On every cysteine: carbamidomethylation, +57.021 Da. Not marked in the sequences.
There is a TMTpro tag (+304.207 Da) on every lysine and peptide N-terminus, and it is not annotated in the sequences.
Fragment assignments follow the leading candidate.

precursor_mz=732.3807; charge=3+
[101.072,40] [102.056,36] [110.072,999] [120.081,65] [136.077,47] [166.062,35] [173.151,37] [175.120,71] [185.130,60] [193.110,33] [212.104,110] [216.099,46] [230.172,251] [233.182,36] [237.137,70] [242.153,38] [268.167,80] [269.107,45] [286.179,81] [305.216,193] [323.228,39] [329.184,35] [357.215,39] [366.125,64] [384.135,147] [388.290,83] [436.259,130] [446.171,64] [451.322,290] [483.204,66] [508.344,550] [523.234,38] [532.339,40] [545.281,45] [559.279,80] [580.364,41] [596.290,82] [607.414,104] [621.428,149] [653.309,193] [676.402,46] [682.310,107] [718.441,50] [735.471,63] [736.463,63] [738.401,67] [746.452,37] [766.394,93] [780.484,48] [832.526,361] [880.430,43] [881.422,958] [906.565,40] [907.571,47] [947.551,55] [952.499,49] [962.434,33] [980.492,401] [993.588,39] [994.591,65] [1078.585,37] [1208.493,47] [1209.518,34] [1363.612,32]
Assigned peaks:
110.072,H immonium
212.104,internal PN
237.137,internal VH
269.107,internal HM
305.216,tag ion
384.135,internal HMD
436.259,b(1)
446.171,internal CGID
451.322,y(1)
483.204,internal DVHM
508.344,y(2)
559.279,b(7)^2
596.290,b(2)
621.428,y(3)
653.309,b(3)
682.310,b(9)^2
718.441,y(4)-17
735.471,y(4)
738.401,a(4)
766.394,b(4)
832.526,y(5)
881.422,b(5)
947.551,y(6)
952.499,a(6)
980.492,b(6)
1078.585,y(7)
1363.612,b(9)
Best candidate: MCGIDVHMDPNIGK
Confidence in the match: confident
Modified residues: only the fixed ones | Monoisotopic mass: 2194.1194 Da | Matched intensity: 73% | Bond coverage: 13 of 13 | Measured neutral mass: 2194.120 Da | Residues the ladder does not order: none

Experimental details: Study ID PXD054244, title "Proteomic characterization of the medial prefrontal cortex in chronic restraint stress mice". Organism of origin: Mus musculus. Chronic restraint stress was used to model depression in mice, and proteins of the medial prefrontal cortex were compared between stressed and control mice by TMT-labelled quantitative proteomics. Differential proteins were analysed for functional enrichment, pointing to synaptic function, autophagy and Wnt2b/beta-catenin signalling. Sample details: material: medial prefrontal cortex. Proteins were proteolysed with trypsin. These spectra were measured on Orbitrap Fusion Lumos.